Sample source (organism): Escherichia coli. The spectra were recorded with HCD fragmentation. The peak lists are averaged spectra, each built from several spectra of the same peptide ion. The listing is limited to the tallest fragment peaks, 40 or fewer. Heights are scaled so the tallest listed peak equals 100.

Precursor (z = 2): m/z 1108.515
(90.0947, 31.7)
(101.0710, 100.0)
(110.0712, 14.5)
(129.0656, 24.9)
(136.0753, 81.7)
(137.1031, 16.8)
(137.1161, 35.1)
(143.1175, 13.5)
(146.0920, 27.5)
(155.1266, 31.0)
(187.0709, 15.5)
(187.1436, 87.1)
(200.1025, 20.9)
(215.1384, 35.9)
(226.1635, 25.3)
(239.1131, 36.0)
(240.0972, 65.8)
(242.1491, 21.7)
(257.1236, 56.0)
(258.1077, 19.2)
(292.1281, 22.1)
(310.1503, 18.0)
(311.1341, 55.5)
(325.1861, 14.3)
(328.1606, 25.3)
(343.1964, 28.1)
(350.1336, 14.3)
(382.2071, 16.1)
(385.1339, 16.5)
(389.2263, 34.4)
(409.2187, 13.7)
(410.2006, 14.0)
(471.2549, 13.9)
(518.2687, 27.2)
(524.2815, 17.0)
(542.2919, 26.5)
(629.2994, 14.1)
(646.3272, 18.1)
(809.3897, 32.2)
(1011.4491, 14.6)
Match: TLQQAVQSGEYSDYQEYAK(+8.01)
How sure: 0.99
Alternatives: none close
PTMs: a heavy SILAC label on K19
Monoisotopic mass: 2215.0161 Da
Matched intensity: 75%
Cleavages seen: 11 of 18
Protein: Glutamate synthase [NADPH] large chain (gltB, P09831)
Species: Escherichia coli
Order taken from the database: T1-L2, V6-Y11, S12-D13
Assigned peaks: imm(Q) at 101.0710, imm(Y) at 136.0753, y1-H2O at 137.1161, y1 at 155.1266, int. GE at 187.0709, a2 at 187.1436, int. QA at 200.1025, b2 at 215.1384, y2 at 226.1635, int. QE-H2O at 240.0972, int. LQ at 242.1491, int. QQ at 257.1236, int. QE at 258.1077, int. YQ at 292.1281, b3-H2O at 325.1861, int. QQA at 328.1606, b3 at 343.1964, int. GEY at 350.1336, y3 at 389.2263, b4 at 471.2549, y4 at 518.2687, b5-H2O at 524.2815, b5 at 542.2919, y5-NH3 at 629.2994, y5 at 646.3272, y6 at 809.3897, y8 at 1011.4491